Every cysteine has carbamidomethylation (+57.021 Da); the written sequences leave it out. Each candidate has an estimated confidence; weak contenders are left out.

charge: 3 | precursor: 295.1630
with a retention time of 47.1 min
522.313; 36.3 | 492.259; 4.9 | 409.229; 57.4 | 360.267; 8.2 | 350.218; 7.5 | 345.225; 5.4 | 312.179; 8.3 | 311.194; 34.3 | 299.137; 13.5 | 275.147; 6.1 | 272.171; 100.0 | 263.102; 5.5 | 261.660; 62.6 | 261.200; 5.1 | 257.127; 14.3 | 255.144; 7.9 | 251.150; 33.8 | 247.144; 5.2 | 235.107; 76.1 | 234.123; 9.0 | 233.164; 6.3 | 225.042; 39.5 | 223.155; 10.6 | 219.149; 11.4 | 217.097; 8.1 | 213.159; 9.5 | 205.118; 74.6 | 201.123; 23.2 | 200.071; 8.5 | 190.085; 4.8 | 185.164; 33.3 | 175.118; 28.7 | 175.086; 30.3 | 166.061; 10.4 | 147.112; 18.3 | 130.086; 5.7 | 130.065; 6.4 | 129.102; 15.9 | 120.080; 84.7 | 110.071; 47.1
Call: DFVLHPR
How sure: 99%
Mods: none
Elemental formula: C41H62N12O10
Theoretical neutral mass: 882.4712 Da
Explained intensity: 74%
Backbone bonds with an ion: 5 of 6
What each peak is:
272.171,y2
120.080,immonium F
235.107,a2
205.118,y3^2
261.660,y4^2
409.229,y3
110.071,immonium H
522.313,y4
311.194,y5^2
251.150,internal LH
185.164,internal VL-28
175.118,y1
219.149,internal FV-28
223.155,internal LH-28
213.159,internal VL
255.144,y2-17
350.218,internal VLH
263.102,b2
247.144,internal FV

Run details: Biological source: Cricetulus griseus. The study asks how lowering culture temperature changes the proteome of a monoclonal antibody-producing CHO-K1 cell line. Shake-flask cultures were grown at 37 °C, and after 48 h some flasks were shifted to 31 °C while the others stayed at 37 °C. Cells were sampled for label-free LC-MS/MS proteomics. Experimental condition: strain: CHO-K1 (monoclonal antibody producing); material: cells; medium: SFM-II; treatment: temperature shift to 31 °C. The peptides come from proteins digested with trypsin. Instrument: Orbitrap Eclipse (fragmentation by HCD).